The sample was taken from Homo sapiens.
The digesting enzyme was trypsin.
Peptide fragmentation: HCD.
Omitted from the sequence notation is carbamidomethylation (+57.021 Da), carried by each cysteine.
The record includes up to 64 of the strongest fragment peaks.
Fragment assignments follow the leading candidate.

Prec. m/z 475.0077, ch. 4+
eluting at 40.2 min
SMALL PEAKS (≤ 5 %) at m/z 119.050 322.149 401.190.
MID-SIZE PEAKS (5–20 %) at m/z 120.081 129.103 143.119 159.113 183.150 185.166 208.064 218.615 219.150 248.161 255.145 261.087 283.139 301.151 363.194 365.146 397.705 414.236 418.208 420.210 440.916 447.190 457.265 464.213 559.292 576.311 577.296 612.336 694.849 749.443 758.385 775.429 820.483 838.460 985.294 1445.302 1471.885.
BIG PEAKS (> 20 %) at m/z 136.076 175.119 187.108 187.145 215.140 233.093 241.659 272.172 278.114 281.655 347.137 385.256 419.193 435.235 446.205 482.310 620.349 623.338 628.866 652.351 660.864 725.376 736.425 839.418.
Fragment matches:
y1+ +R	175.119
y2+ +P	272.172
y3+ +L	385.256
y4+ +P	482.310
y4++	241.659
y10++	612.336
y11++ +P	660.864
y11+++	440.916
b2+ +YN	278.114
b3+ +S	365.146
b4+ +V	464.213
b5+ +I	577.296
y2-NH3+	255.145
y11-CH4SO++	628.866
y11-NH3++	652.351
b2-NH3+	261.087
b3-H2O+	347.137
b4-H2O+	446.205
b4-NH3+	447.190
b5-H2O+	559.292
int. SV-CO	159.113
int. SV	187.108
int. NSV-H2O	283.139
int. NSV	301.151
int. NSVI	414.236
int. PM[Oxidation]RPLN	725.376
imm Y	136.076
Likeliest peptide: YNSVIPM[Oxidation]RPLNNPLPR
Assignment confidence: 99%
Modifications: oxidation on M7
Mass error: -1.2 ppm
Intensity explained: 56%
Bond coverage: 9 of 15
From protein: TIR domain-containing adapter molecule 2 (TICAM2, Q86XR7)
Taxon: Homo sapiens
Measured neutral mass: 1896.002 Da
Order taken from the database: Y1-N2, M7-N12